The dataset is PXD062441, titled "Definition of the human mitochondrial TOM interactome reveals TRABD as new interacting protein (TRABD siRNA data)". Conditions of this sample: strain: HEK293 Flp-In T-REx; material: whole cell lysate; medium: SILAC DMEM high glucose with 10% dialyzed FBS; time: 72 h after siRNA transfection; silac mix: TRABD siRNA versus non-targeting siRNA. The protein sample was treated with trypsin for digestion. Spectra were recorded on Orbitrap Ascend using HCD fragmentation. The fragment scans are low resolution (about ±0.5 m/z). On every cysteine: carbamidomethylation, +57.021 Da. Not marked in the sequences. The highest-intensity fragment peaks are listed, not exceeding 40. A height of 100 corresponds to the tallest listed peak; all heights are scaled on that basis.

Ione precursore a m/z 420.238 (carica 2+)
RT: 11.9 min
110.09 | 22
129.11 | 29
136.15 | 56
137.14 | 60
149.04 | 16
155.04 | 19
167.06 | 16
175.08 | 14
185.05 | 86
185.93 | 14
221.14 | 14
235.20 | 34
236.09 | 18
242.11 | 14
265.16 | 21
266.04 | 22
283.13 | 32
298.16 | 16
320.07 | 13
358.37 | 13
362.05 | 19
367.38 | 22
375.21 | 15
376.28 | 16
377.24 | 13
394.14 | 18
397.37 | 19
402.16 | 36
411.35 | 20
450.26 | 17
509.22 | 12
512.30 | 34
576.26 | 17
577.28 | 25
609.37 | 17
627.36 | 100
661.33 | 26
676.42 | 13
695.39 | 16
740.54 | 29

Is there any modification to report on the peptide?
Yes, this peptide has a heavy SILAC label on K7.

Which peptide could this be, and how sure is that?
VIDTQQK[+8.0142]
Conf.: 99%
Competing matches: none found

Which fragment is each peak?
- y1 +K[+8.0142], 155.04
- y2 +Q, 283.13
- y4 +TQ, 512.30
- y5 +D, 627.36
- y6 +I, 740.54
- y1-18, 137.14
- y2-18, 265.16
- y5-18, 609.37
- a2, 185.05

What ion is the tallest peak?
m/z 627.36 represents y5, namely the last 5 residues (DTQQK), charge 1+.

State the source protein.
Prefoldin subunit 1 (PFDN1, O60925), residues 20 to 26.

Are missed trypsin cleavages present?
None were missed.